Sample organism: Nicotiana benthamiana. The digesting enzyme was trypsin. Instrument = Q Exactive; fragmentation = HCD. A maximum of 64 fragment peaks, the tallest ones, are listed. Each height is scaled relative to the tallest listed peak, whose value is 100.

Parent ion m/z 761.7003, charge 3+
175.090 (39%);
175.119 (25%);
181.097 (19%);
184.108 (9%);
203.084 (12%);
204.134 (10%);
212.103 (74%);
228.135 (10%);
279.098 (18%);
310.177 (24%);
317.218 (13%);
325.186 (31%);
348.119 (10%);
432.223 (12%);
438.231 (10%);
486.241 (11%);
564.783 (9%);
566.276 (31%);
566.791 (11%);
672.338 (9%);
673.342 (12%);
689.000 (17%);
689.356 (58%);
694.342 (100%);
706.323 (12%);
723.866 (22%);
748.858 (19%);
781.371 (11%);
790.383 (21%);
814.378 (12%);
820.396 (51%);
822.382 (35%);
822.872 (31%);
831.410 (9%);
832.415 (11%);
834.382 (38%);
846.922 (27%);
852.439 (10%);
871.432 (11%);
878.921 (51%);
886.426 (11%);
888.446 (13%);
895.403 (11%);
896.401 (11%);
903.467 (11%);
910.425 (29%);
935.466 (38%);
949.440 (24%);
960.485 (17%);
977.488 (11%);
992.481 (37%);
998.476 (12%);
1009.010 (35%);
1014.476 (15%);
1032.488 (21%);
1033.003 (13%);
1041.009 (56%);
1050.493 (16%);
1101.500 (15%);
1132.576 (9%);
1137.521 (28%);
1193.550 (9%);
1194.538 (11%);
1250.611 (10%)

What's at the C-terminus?
K, that is, lysine.

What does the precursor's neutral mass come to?
From (m/z − 1.00728) × 3 we get 2282.079 Da.

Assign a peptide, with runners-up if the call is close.
AMPNILM[+15.9949]FRPADGNETAGAYK
Reliability: high, 99%

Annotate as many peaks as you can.
694.34 [y19^3], 1041.01 [y19^2], 878.92 [y16^2], 175.09 [a2], 935.47 [y17^2], 992.48 [y18^2], 822.38 [y15^2], 1009.01 [y19-64^2], 325.19 [int(PNI)], 910.43 [y9], 846.92 [y16-64^2], 310.18 [y2], 790.38 [y15-64^2], 1032.49 [y19-17^2], 748.86 [y14^2], 960.49 [y18-64^2], 203.08 [b2], 903.47 [y17-64^2], 438.23 [y4], 1193.55 [y12]